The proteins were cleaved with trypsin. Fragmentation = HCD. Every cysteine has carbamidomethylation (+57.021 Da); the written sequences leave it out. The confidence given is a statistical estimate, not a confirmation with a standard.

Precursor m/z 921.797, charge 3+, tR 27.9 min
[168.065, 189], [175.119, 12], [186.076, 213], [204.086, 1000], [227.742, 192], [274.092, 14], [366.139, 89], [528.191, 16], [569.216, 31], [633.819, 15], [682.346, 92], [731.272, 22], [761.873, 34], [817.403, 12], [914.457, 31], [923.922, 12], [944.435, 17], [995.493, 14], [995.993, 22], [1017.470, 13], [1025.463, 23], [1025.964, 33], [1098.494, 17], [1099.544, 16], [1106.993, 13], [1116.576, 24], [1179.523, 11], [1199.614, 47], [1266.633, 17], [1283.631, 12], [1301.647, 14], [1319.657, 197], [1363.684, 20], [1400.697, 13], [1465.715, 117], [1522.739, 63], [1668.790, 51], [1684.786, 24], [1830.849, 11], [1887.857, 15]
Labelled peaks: y14^2 = 633.819, y15^2 = 682.346, y9 = 817.403, y10 = 914.457, y22^2 = 995.493, y22^2 13C = 995.993, y14 = 1266.633, y15 = 1363.684, b15 = 1400.697
Candidate peptides:
  TTVNTTGVPGNVSATPPPSAPPPSGSGTSK [60%]
  anything else [40%]
Measured neutral mass: 2762.369 Da